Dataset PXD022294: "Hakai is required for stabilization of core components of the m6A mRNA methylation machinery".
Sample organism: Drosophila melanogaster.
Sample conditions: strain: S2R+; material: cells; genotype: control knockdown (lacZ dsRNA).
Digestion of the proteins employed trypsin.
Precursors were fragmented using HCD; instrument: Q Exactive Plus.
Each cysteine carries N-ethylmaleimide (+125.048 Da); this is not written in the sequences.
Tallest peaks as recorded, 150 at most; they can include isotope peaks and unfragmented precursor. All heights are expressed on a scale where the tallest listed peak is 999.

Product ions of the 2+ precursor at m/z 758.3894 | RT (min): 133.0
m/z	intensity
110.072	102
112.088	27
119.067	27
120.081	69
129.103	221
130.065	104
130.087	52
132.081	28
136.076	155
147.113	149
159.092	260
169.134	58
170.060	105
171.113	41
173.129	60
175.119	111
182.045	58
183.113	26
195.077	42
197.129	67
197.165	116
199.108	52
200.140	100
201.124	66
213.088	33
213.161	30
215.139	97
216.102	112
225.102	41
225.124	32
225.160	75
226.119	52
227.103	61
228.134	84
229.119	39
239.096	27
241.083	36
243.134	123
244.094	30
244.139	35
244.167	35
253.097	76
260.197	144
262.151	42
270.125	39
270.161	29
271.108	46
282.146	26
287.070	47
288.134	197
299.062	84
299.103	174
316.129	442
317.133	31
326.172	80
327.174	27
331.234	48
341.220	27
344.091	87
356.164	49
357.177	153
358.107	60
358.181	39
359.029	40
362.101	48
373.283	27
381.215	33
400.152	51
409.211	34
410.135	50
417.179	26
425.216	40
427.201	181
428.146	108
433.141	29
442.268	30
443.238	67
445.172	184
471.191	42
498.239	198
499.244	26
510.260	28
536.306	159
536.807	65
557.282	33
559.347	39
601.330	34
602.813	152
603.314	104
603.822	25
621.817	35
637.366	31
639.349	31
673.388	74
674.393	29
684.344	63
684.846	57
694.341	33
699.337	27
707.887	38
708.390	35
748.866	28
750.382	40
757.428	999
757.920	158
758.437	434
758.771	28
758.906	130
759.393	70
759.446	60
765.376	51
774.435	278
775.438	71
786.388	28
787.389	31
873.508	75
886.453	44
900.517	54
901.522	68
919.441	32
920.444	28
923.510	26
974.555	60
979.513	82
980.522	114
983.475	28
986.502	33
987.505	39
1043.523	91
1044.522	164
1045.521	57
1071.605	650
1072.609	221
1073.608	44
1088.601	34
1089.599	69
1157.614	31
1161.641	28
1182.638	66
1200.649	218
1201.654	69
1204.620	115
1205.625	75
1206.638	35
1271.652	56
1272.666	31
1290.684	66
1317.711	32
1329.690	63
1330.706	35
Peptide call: WEEPTVTNGEILK
Est. probability: 0.99
Modifications: none; Molecular formula: C68H106N16O23; Monoisotopic mass: 1514.7617 Da; Mass error: +1.7 ppm; Matched intensity: 31%
Interpreted peaks: 129.103 -> y1-H2O, 130.087 -> y1-NH3, 147.113 -> y1, 159.092 -> imm. W, 260.197 -> y2, 288.134 -> a2, 316.129 -> b2, 317.133 -> b2 isotope, 373.283 -> y3, 417.179 -> a3, 445.172 -> b3, 536.306 -> y10++, 536.807 -> y10++ isotope, 559.347 -> y5, 673.388 -> y6, 674.393 -> y6 isotope, 774.435 -> y7, 775.438 -> y7 isotope, 873.508 -> y8, 974.555 -> y9, 1071.605 -> y10, 1072.609 -> y10 isotope, 1073.608 -> y10 2nd isotope, 1182.638 -> y11-H2O, 1200.649 -> y11, 1201.654 -> y11 isotope, 1329.690 -> y12